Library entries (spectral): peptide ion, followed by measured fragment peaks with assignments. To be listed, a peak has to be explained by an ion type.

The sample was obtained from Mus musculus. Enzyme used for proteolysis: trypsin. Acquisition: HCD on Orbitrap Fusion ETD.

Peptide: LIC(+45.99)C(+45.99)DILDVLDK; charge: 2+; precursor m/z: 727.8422
129.102:32 y1-H2O+
147.113:49 y1+
199.181:999 a2+
201.123:42 internal-DI-CO
227.176:341 b2+
229.119:43 internal-DI
262.140:120 y2+
328.187:66 internal-LDV
342.203:51 internal-DIL
375.225:158 y3+
376.173:33 b3+
378.116:47 internal-C(+45.99)DI
414.029:259 internal-C(+45.99)C(+45.99)D
441.272:35 internal-ILDV
457.231:46 internal-DILD
474.293:188 y4+
491.201:36 internal-C(+45.99)DIL
527.113:186 internal-IC(+45.99)C(+45.99)D
589.321:199 y5+
612.203:39 a5+
640.197:116 b5+
702.405:243 y6+
815.489:137 y7+
930.515:147 y8+
1079.511:205 y9+
1228.508:803 y10+
1341.591:59 y11+
Certainty: 99%

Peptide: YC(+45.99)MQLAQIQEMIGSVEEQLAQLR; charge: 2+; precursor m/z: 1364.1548
175.118:114 y1+
242.149:58 internal-QL
260.105:133 internal-MQ
285.071:73 a2+
288.201:104 y2+
313.067:164 b2+
313.186:117 internal-QLA
373.190:57 internal-MQL
409.103:151 internal-C(+45.99)MQ
416.261:137 y3+
444.107:70 b3+
487.298:182 y4+
522.187:100 internal-C(+45.99)MQL
572.167:191 b4+
600.382:127 y5+
657.255:69 a5+
685.250:149 b5+
728.441:148 y6+
756.287:177 b6+
857.482:181 y7+
867.326:65 b7-NH3+
884.347:175 b7+
986.526:255 y8+
997.431:139 b8+
1085.595:135 y9+
1172.627:233 y10+
1229.649:999 y11+
1254.526:61 b10+
1342.734:348 y12+
1473.775:286 y13+
1602.819:239 y14+
1713.855:123 y15-NH3+
1730.879:363 y15+
1843.962:197 y16+
1972.023:90 y17+
1973.023:131 y17+ isotope
Certainty: 99%